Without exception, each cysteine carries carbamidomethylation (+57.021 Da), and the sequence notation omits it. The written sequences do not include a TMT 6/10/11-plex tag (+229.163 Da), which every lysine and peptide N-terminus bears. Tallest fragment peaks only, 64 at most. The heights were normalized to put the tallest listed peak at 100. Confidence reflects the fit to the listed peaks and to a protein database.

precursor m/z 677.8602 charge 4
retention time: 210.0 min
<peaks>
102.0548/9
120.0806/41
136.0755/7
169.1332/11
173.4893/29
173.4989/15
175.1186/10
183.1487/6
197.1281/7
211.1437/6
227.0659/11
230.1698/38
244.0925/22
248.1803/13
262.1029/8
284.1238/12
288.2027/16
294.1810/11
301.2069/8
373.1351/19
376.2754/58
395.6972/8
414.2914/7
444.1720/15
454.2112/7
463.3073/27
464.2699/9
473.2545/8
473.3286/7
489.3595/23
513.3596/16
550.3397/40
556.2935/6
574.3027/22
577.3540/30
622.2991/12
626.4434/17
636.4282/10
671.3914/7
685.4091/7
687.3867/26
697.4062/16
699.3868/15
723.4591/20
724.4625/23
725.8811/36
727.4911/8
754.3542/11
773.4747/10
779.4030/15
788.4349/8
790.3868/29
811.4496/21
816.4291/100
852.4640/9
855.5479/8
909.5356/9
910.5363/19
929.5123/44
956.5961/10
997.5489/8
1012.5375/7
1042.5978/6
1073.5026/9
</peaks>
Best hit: NETLELLSEPPVCSVNFSSK (confidence 99%)
Calculated monoisotopic mass: 2707.4144 Da
Residues the ladder does not order: N1-E2, S8-E9, P10-C13, S14-V15
Peak identities:
y1	376.28
y2	463.31
y3	550.34
y4	697.41
y5	811.45
y7	997.55
y11^2	725.88
b2	473.25
b3	574.30
b4	687.39
b5	816.43
b6	929.51
b7	1042.60
b3-H2O	556.29
a5	788.43
internal PV-CO	169.13
internal PV	197.13
internal PPV	294.18
internal PPVC	454.21
imm. E	102.05
imm. F	120.08
intact tag	230.17

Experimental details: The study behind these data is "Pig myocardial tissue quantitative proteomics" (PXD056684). Sample from Sus scrofa domesticus. Recorded for this sample: strain: Large White; material: myocardial tissue. Protease used: trypsin. Run on Orbitrap Fusion, fragmented with HCD.